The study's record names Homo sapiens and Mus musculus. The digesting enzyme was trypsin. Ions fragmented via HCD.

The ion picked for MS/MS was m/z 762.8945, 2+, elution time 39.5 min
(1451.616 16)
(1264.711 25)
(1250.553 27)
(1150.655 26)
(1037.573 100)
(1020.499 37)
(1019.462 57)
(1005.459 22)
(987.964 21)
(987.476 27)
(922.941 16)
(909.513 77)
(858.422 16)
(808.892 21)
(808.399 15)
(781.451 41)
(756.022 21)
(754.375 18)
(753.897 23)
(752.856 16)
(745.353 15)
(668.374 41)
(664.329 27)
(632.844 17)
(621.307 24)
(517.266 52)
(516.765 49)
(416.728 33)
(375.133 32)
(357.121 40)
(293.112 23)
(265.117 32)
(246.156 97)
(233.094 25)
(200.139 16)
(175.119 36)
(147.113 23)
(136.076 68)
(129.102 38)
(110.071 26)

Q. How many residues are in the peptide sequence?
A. The peptide has 12 residues.

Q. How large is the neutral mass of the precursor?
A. 1523.774 Da; that is (m/z − 1.00728) times 2.

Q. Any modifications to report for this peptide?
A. No reportable modification.

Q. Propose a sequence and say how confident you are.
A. EMNIQQLTTYRK
Estimated probability: 99%
Lower-ranked matches: none close

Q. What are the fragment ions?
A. 147.113 is y1; 668.374 is y5; 781.451 is y6; 909.513 is y7; 1037.573 is y8; 1150.655 is y9; 1264.711 is y10; 375.133 is b3; 129.102 is y1-H2O; 357.121 is b3-H2O; 233.094 is a2; 753.897 is parent-H2O(2+); 754.375 is parent-NH3(2+); 265.117 is internal TY; 136.076 is imm. Y

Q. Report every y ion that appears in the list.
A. y1, y5, y6, y7, y8, y9 and y10.

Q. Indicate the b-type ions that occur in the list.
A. b3.

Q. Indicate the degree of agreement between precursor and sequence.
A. m/z calculated: 762.8956. Resulting error: -1.4 ppm.